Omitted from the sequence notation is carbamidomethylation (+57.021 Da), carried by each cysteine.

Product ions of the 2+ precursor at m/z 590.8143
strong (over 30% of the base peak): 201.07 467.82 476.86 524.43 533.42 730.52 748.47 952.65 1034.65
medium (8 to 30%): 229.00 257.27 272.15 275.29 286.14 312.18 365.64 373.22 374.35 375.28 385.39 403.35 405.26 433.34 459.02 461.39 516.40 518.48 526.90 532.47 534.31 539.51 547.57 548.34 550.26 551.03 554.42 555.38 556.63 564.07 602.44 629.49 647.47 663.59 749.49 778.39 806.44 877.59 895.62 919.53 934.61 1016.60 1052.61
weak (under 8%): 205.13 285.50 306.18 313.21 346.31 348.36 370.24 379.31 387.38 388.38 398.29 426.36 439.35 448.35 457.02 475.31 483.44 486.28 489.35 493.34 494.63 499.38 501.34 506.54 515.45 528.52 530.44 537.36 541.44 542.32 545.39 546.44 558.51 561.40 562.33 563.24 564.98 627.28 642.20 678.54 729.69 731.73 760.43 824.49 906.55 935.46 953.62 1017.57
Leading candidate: DLGFTEDKKK (very high)
Modifications: none
Molecular formula: C52H85N13O18
Precursor mass error: +0.4 ppm
Backbone bonds with an ion: 9 of 9
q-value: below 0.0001
Source protein: Protein bassoon (Bsn, O88737)
Location: 1288-1297
Neutral mass: 1179.614 Da
Residues the ladder does not order: none
Matched peaks:
275.29 → y2
403.35 → y3
518.48 → y4
647.47 → y5
748.47 → y6
895.62 → y7
952.65 → y8
476.86 → y8++
533.42 → y9++
229.00 → b2
286.14 → b3
433.34 → b4
778.39 → b7
906.55 → b8
1034.65 → b9
257.27 → y2-H2O
385.39 → y3-H2O
501.34 → y4-NH3
629.49 → y5-H2O
877.59 → y7-H2O
934.61 → y8-H2O
516.40 → b5-H2O
760.43 → b7-H2O
1016.60 → b9-H2O
201.07 → a2
405.26 → a4
749.49 → y6 13C
935.46 → y8-H2O 13C
953.62 → y8 13C

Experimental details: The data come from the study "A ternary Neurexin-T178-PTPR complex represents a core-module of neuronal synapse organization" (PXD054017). The study's record names Mus musculus and Rattus norvegicus. Protease: trypsin. Expect fragment mass errors of up to 0.5 m/z.